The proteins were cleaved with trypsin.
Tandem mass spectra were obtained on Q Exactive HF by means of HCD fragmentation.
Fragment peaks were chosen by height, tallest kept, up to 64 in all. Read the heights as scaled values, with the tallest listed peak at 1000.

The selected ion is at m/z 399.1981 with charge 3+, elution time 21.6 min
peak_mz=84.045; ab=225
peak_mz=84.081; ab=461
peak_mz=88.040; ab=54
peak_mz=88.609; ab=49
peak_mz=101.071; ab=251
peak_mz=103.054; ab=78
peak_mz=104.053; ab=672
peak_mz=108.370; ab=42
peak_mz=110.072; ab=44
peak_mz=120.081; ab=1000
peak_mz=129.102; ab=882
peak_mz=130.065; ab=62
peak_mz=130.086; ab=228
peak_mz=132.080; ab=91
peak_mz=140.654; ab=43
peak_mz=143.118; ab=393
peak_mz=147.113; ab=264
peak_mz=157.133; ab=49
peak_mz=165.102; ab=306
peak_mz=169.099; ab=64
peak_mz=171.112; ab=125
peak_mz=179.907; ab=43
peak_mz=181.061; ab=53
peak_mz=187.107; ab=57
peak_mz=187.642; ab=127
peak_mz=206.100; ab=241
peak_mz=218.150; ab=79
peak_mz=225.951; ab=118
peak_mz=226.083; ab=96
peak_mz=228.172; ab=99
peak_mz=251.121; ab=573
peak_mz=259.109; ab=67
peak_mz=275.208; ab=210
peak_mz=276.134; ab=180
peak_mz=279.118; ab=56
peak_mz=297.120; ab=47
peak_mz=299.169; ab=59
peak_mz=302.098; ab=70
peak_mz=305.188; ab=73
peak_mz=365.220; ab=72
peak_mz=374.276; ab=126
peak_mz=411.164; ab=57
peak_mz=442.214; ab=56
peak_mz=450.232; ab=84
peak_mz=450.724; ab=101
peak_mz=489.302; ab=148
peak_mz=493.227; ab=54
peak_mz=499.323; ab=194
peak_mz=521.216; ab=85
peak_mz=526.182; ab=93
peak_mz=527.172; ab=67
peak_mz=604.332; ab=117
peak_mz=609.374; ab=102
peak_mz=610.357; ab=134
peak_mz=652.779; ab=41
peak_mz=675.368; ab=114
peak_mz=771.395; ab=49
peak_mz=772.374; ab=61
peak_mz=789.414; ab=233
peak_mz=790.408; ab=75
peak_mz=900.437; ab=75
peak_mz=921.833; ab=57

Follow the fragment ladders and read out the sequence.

A precursor at m/z 399.1981 with charge 3+ means a neutral mass of 1194.572 Da.

y-ion ladder, read starting at the C-terminus, from H2O plus a proton (19.018):
y1 147.113: +128.095 = K
y2 275.208: +128.095 = K
y3 374.276: +99.068 = V
y4 489.302: +115.026 = D
y5 604.332: +115.030 = D
y6 675.368: +71.036 = A
y7 789.414: +114.046 = N
End of the y ladder to MH+: 406.17 = residues not identified by this step

In the b series, reading runs from the N-terminus and begins at a proton (1.007):
b2 279.118: +278.111 = a mass that would fit F + M
b4 521.216: +242.098 = a mass that would fit N + Q

Joining the ladders at b 279.118 and y 789.414: 128.06 = Q

Reading, N- to C-terminus: {278.111}QNADDVKK (unresolved stretches are given as masses).

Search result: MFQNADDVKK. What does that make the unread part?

278.111 Da is MF, whose residues add up to 278.109.
Calculated mass 1194.570 Da; observed 1194.572 Da.

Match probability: 0.99
Explained peaks: Imm-Q-NH3 = 84.05 | Imm-K-NH3 = 84.08 | Imm-D = 88.04 | Imm-Q = 101.07 | Imm-M = 104.05 | Imm-F = 120.08 | y1-H2O = 129.10 | y1-NH3 = 130.09 | y1 = 147.11 | y3²⁺ = 187.64 | internal-VK = 228.17 | a2 = 251.12 | y2 = 275.21 | internal-FQ = 276.13 | b2 = 279.12 | internal-ADD = 302.10 | y3 = 374.28 | y8-H2O²⁺ = 450.23 | y8-NH3²⁺ = 450.72 | y4 = 489.30 | b4 = 521.22 | y5 = 604.33 | y6 = 675.37 | y7-H2O = 771.40 | y7-NH3 = 772.37 | y7 = 789.41 | y8-NH3 = 900.44